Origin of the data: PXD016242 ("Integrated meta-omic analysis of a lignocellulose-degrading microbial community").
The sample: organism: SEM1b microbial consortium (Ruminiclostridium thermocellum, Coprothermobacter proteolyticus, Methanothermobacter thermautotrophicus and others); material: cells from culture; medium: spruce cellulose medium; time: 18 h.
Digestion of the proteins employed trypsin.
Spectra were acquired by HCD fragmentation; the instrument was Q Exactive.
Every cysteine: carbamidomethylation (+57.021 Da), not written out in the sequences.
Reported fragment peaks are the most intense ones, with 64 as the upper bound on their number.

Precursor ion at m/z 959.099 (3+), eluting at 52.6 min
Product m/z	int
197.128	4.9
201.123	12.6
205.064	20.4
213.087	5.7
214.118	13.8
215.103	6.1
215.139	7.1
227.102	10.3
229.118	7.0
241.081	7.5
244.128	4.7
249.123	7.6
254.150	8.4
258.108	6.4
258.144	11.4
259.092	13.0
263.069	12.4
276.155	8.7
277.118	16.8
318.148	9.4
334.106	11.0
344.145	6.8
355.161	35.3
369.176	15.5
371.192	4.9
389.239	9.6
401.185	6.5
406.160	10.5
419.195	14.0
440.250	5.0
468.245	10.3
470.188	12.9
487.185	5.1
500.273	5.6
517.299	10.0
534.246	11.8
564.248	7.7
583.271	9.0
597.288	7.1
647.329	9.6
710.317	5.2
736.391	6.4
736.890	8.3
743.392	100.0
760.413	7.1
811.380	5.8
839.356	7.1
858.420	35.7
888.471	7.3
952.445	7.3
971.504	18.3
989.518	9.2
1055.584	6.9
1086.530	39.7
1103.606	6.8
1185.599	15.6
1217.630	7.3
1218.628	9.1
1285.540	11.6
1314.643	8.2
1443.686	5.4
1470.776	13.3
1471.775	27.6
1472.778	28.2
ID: GM(+15.99)LTYQEIM(+15.99)DAFEEVDIDPEQIEK (confidence 99%)
Mods: oxidation on M2 and oxidation on M9
Elemental formula: C124H191N27O47S2
Theoretical neutral mass: 2874.2827 Da
Explained intensity: 73%
Bonds covered: 17 of 23
Precursor neutral mass: 2874.275 Da
Matched peaks:
197.13  int(LT-18)
201.12  int(EV-28)
205.06  b2
213.09  int(DP)
215.10  int(VD)
215.14  int(LT)
227.10  int(PE)
229.12  int(EV)
241.08  int(EE-18)
249.12  int(FE-28)
254.15  b3-64
258.11  int(QE)
258.14  y2-18
259.09  int(EE)
263.07  int(M(+15.99)D)
276.16  y2
277.12  int(FE)
318.15  b3
334.11  int(M(+15.99)DA)
344.15  int(EVD)
355.16  int(PEQ)
371.19  int(QEI)
389.24  y3
401.19  b4-18
406.16  int(FEE)
419.20  b4
468.25  int(PEQI)
470.19  int(DPEQ)
500.27  y4-17
517.30  y4
564.25  b5-18
597.29  int(PEQIE)
710.32  b6
743.39  y6
839.36  b7
858.42  y7
952.45  b8
971.50  y8
1086.53  y9
1185.60  y10
1285.54  b11
1314.64  y11
1443.69  y12